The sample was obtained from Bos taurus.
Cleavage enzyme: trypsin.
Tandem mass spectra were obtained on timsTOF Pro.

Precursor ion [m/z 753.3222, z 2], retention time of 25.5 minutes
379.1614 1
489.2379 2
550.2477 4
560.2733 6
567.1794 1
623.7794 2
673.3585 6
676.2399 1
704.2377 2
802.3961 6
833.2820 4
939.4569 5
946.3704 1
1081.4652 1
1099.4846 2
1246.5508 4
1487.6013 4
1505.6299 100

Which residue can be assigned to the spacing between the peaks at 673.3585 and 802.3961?
The difference is 129.0376, which corresponds to glutamate (E), residue mass 129.0426.

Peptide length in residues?
It has 13 residues.

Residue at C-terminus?
Arginine [R].

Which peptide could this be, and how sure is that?
SGDFC[Carbamidomethyl]HEIAQEGR
Confidence: 0.99

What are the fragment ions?
y4 at 489.2379; y5 at 560.2733; y6 at 673.3585; y7 at 802.3961; y8 at 939.4569; y9 at 1099.4846; y9++ at 550.2477; y10 at 1246.5508; y10++ at 623.7794; b5 at 567.1794; b6 at 704.2377; b7 at 833.2820; b8 at 946.3704; y9-H2O at 1081.4652; a6 at 676.2399; precursor at 1505.6299

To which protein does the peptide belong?
NLR family pyrin domain containing 14 (NLRP14, A0A3Q1LRH3), residues 148 to 160.